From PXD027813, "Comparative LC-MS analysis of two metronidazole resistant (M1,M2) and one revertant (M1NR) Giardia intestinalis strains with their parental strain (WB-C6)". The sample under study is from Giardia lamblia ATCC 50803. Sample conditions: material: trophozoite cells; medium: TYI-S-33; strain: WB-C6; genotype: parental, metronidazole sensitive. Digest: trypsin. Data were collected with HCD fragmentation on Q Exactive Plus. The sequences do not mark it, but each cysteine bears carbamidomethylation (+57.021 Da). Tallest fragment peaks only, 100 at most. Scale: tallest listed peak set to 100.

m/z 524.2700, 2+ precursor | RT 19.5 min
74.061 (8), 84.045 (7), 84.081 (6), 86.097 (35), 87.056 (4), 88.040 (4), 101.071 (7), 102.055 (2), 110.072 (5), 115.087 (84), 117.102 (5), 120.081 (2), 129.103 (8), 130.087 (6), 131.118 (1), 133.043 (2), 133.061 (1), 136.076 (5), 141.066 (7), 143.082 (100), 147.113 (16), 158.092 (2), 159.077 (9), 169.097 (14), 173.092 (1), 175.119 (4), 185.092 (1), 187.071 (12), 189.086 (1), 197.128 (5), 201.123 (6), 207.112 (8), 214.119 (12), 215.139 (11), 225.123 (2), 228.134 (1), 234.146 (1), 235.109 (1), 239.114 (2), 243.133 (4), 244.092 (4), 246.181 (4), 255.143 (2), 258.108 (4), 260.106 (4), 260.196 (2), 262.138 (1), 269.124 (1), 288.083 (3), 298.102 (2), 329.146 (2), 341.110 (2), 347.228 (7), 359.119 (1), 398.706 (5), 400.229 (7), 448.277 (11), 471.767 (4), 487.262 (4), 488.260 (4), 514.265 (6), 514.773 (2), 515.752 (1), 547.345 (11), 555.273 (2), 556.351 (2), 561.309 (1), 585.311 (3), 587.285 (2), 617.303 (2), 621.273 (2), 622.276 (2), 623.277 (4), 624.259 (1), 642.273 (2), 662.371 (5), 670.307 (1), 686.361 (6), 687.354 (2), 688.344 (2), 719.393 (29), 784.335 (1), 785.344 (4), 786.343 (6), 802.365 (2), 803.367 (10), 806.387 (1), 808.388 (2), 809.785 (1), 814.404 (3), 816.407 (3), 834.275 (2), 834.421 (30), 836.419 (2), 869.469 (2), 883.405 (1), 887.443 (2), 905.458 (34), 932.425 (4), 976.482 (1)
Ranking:
* AAADGDVTTVK, 99%
PTMs: none
Theoretical neutral mass: 1046.5244 Da
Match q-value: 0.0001
Protein match: Ankyrin repeat protein 1 (GL50803_0021505, A8BSS7)
Location: 598-608
Fragment annotation: 74.061 -> immonium T, 84.081 -> immonium K-NH3, 88.040 -> immonium D, 115.087 -> a2, 129.103 -> y1-H2O, 130.087 -> y1-NH3, 143.082 -> b2, 147.113 -> y1, 159.077 -> internal AD-CO, 187.071 -> internal AD, 201.123 -> internal VT, 214.119 -> b3, 244.092 -> internal ADG, 246.181 -> y2, 258.108 -> internal AAD, 288.083 -> internal DGD, 329.146 -> b4, 347.228 -> y3, 359.119 -> internal ADGD, 448.277 -> y4, 515.752 -> prec-NH3++, 547.345 -> y5, 662.371 -> y6, 719.393 -> y7, 802.365 -> b9, 816.407 -> y8-H2O, 834.421 -> y8, 887.443 -> y9-H2O, 905.458 -> y9